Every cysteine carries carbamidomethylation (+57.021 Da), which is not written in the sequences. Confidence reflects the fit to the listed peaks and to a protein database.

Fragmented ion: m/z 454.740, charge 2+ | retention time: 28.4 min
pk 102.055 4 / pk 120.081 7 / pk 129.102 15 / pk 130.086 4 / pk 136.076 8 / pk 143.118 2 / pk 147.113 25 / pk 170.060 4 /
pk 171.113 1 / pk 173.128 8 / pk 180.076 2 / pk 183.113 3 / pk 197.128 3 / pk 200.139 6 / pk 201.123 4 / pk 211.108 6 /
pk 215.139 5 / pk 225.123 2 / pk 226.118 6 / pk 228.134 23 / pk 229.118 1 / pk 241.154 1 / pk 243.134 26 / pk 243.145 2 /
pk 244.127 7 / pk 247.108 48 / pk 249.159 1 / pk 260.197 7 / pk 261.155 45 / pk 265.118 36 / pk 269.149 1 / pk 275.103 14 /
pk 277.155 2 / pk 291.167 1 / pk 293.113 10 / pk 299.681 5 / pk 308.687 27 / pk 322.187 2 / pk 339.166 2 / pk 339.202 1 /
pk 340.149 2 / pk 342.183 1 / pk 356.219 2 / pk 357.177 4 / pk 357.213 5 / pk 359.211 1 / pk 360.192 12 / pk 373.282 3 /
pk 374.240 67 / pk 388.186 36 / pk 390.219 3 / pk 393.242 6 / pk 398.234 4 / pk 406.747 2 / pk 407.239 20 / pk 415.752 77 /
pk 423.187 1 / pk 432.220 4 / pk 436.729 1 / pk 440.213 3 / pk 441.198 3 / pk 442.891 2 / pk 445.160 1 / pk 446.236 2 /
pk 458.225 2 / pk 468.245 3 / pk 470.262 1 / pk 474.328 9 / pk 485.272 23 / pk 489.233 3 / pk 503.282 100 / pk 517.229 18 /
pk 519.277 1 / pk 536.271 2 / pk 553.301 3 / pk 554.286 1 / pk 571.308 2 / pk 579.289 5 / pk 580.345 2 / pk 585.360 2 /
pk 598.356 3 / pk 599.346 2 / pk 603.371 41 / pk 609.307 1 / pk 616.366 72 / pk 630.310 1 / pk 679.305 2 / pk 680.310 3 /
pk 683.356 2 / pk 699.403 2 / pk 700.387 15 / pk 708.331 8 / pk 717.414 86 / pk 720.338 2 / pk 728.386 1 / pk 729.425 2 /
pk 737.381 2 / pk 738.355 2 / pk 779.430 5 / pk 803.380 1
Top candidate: EYLEINK 0.99
PTMs: none | Molecular formula: C41H65N9O14 | Calculated mass: 907.4651 Da | Bond coverage: 6 of 6 | Precursor neutral mass: 907.465 Da | Order taken from the database: none
Labelled peaks: 147.11 y1 +K | 261.16 y2 +N | 374.24 y3 +I | 503.28 y4 +E | 616.37 y5 +L | 308.69 y5 2+ | 779.43 y6 +Y | 390.22 y6 2+ | 293.11 b2 +EY | 129.10 y1-H2O | 130.09 y1-NH3 | 243.15 y2-H2O | 244.13 y2-NH3 | 357.21 y3-NH3 | 485.27 y4-H2O | 598.36 y5-H2O | 599.35 y5-NH3 | 299.68 y5-H2O 2+ | 275.10 b2-H2O | 388.19 b3-H2O | 517.23 b4-H2O | 630.31 b5-H2O | 102.06 a1 | 265.12 a2 | 200.14 internal IN-CO | 215.14 internal LE-CO | 225.12 internal LE-H2O | 228.13 internal IN | 243.13 internal LE | 249.16 internal YL-CO | 277.16 internal YL | 339.17 internal EIN-H2O | 356.22 internal LEI | 357.18 internal EIN | 470.26 internal LEIN | 136.08 Imm-Y

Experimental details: The fragments were produced by HCD. No biological sample was used; the peptides were synthesised.